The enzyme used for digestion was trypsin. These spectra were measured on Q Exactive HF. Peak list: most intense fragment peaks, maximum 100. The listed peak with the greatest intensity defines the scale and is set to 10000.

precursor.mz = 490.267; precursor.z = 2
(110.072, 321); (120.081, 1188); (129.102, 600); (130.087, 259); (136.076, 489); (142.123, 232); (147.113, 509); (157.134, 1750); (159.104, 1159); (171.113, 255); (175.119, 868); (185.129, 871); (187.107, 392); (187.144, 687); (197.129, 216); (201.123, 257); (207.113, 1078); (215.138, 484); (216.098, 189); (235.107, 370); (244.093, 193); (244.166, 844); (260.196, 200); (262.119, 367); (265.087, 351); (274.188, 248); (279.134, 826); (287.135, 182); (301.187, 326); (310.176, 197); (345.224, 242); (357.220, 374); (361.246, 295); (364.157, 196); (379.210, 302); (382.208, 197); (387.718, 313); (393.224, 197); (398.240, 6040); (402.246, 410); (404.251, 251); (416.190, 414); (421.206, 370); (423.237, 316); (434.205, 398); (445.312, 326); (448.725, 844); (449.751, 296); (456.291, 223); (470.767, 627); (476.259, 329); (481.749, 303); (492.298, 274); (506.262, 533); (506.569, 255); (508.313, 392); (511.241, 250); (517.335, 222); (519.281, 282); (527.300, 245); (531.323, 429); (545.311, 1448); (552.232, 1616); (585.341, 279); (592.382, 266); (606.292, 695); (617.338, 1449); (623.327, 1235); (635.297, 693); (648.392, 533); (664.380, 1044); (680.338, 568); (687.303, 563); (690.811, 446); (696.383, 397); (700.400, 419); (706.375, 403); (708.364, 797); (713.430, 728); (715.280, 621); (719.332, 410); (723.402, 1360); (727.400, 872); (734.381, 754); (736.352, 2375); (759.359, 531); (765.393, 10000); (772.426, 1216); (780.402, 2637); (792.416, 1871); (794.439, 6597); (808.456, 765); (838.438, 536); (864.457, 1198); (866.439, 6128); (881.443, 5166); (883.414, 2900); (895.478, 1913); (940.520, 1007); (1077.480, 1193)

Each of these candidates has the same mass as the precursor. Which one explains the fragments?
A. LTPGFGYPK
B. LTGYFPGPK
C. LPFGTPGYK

Option B. Matched ions (b and y): 6 for A, 8 for B and 3 for C.

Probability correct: 0.99
What each peak is:
mz,ion
765.393,y7
866.439,y8
398.240,y4
545.311,y5
120.081,F immonium
244.166,y2
187.144,a2
129.102,y1-H2O
147.113,y1
136.076,Y immonium
215.138,b2
301.187,y3
481.749,parent-NH3^2
130.087,y1-NH3
197.129,b2-H2O